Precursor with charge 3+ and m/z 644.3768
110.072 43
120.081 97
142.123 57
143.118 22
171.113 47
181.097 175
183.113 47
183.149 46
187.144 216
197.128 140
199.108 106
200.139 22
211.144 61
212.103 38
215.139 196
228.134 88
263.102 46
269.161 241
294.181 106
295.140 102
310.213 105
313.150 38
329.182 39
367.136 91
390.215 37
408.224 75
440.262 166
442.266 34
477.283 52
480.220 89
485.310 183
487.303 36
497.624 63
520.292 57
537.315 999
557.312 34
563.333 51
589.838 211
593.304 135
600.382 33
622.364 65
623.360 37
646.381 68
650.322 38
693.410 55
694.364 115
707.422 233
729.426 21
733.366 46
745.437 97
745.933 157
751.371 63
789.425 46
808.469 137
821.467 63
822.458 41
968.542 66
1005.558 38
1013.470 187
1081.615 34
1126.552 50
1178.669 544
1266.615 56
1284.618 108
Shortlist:
1. ITLNPTIPLFQAHPQLK: confident
PTMs: none
Precursor error: +2.4 ppm
Share of listed intensity explained: 40%
Taxon: Homo sapiens
Precursor neutral mass: 1930.109 Da
Interpreted peaks:
| m/z | ion |
|---|---|
| 110.072 | immonium H |
| 120.081 | immonium F |
| 187.144 | a2 |
| 197.128 | b2-H2O |
| 215.139 | b2 |
| 295.140 | internal-NPT-H2O |
| 310.213 | b3-H2O |
| 313.150 | internal-NPT |
| 329.182 | internal-TLN |
| 442.266 | b4 |
| 485.310 | y4 |
| 557.312 | internal-PLFQA |
| 589.838 | y10 2+ |
| 622.364 | y5 |
| 646.381 | y11 2+ |
| 693.410 | y6 |
| 694.364 | internal-PLFQAH |
| 745.437 | y13 2+ |
| 745.933 | y13 2+ isotope |
| 821.467 | y7 |
| 968.542 | y8 |
| 1081.615 | y9 |
| 1178.669 | y10 |

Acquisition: The sample originates from Homo sapiens. Fragmentation was done with HCD.